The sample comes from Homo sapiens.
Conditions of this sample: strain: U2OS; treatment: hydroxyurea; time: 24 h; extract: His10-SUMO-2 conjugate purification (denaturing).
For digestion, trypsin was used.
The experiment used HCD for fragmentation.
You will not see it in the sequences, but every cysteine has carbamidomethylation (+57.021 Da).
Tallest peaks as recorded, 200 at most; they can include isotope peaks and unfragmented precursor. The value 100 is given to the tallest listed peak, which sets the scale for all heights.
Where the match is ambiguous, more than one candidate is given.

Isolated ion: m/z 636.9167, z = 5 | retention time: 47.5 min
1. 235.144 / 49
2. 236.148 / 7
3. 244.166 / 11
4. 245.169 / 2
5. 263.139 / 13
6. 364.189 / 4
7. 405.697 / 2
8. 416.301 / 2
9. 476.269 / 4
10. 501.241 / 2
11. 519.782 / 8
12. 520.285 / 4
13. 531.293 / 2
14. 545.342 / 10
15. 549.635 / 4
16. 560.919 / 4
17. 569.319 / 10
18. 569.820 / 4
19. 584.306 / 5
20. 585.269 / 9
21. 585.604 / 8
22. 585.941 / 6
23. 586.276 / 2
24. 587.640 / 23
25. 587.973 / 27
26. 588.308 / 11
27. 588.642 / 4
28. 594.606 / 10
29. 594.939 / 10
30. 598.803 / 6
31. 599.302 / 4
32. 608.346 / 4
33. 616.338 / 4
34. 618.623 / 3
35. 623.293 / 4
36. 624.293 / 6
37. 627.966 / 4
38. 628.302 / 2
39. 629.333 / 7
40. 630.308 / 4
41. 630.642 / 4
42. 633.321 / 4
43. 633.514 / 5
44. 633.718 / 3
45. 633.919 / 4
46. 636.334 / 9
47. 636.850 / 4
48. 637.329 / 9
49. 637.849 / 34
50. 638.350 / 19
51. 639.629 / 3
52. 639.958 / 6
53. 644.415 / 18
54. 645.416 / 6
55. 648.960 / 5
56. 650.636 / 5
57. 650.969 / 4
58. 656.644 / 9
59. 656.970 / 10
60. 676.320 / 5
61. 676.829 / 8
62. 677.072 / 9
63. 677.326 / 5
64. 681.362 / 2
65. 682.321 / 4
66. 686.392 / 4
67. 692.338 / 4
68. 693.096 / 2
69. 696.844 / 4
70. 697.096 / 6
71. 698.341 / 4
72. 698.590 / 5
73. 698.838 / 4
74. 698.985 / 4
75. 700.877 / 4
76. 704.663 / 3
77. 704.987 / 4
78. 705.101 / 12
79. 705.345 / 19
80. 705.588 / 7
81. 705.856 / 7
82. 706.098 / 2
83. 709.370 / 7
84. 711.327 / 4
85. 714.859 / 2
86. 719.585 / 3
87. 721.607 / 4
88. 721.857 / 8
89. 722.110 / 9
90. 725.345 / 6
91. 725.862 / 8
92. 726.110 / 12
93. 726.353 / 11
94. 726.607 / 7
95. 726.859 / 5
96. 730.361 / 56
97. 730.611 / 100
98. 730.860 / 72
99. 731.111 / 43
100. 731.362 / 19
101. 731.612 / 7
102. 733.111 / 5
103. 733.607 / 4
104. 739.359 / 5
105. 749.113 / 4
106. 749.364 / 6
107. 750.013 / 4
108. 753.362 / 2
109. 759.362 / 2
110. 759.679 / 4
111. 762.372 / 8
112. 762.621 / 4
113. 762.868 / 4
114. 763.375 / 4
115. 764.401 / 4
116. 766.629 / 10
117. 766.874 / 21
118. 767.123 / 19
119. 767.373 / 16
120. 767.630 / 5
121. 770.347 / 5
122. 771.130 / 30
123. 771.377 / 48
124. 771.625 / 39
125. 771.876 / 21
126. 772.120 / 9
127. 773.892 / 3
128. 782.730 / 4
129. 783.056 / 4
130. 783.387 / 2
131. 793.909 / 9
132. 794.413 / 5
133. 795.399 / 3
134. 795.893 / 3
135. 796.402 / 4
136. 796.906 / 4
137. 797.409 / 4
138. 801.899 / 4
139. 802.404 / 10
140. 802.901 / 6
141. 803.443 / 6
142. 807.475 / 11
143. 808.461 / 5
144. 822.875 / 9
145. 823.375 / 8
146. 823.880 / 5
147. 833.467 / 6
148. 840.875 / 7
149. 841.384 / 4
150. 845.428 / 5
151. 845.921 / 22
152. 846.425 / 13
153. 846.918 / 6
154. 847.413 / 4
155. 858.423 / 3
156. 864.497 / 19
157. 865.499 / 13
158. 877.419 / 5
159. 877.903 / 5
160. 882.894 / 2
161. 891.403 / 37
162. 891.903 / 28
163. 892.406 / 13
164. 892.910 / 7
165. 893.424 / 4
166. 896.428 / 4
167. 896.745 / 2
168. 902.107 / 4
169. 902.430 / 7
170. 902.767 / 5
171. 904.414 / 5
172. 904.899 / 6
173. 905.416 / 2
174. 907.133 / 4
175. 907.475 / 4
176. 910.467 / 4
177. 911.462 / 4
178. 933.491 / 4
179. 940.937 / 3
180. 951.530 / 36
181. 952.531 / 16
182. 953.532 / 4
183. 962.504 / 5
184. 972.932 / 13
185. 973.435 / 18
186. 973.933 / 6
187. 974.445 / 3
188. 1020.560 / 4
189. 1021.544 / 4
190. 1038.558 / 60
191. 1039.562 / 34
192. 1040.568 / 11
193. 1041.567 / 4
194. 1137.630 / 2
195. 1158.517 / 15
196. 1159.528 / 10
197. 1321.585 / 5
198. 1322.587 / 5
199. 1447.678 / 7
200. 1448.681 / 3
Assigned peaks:
mz,ion
416.301,y3 +RLK
545.342,y4 +E
644.415,y5 +V
807.475,y6 +Y
864.497,y7 +G
951.530,y8 +S
476.269,y8 2+
1038.558,y9 +S
519.782,y9 2+
1137.630,y10 +V
569.319,y10 2+
587.640,y16 3+
782.730,y20 3+
902.107,y23 3+ +NED
263.139,b2 +VY
364.189,b3 +T
1020.560,y9-H2O
1021.544,y9-NH3
629.333,y11-NH3 2+
235.144,a2
633.321,precursor-H2O 5+
633.514,precursor-NH3 5+
795.893,precursor 4+
586.276,DRQW internal
236.148,a2 iso1
520.285,y9 2+ iso1
569.820,y10 2+ iso1
587.973,y16 3+ iso1
588.308,y16 3+ iso2
588.642,y16 3+ iso3
633.718,precursor-NH3 5+ iso1
633.919,precursor-NH3 5+ iso2
645.416,y5 iso1
865.499,y7 iso1
952.531,y8 iso1
953.532,y8 iso2
1039.562,y9 iso1
1040.568,y9 iso2
1041.567,y9 iso3
Best match: VYTLNEDRQWDDRGTGHVSSGYVERLK (prob. 90%)
PTMs: none
Molecular formula: C137H210N42O46
Matched intensity: 24%
Backbone bonds with an ion: 13 of 26
From protein: Serine/threonine-protein phosphatase 4 regulatory subunit 3A (PPP4R3A, Q6IN85)
Location: 10-36
Species: Homo sapiens
Measured neutral mass: 3179.547 Da
Stretches of unproven order: V1-Y2, N5-D7, R8-D11, D12-H17, R25-K27